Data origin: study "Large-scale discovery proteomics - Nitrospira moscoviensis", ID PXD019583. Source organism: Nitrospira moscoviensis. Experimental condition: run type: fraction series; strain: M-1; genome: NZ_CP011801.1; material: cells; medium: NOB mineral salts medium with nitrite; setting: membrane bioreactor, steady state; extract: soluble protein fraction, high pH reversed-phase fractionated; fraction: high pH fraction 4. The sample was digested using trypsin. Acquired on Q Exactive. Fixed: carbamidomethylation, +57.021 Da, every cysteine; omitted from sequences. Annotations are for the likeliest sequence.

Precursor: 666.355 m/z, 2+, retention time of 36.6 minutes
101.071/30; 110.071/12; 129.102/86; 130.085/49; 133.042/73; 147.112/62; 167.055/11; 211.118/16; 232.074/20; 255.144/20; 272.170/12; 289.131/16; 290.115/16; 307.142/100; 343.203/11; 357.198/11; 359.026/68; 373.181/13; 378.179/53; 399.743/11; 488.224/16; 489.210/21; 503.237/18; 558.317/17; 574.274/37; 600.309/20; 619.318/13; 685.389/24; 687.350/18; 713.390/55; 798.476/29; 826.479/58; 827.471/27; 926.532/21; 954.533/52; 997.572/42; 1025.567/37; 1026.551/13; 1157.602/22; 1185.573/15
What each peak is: 147.112 is y1 +K, 307.142 is y2 +C, 378.179 is y3 +A, 619.318 is y5 +LQ, 558.317 is y9^2+, 373.181 is b3 +TDR, 600.309 is b5 +LN, 713.390 is b6 +L, 357.198 is b6^2+, 826.479 is b7 +L, 954.533 is b8 +Q, 1025.567 is b9 +A, 129.102 is y1-18, 130.085 is y1-17, 289.131 is y2-18, 290.115 is y2-17, 488.224 is y4-18, 489.210 is y4-17, 798.476 is a7, 926.532 is a8, 997.572 is a9, 232.074 is int AC, 101.071 is Imm-Q, 133.042 is Imm-C(cam)
Best candidate: TDRLNLLQACK (99%)
Elemental formula: C55H98N18O18S
Share of listed intensity explained: 73%
Protein's organism: Nitrospira moscoviensis
Residues the ladder does not order: T1-D2, L4-N5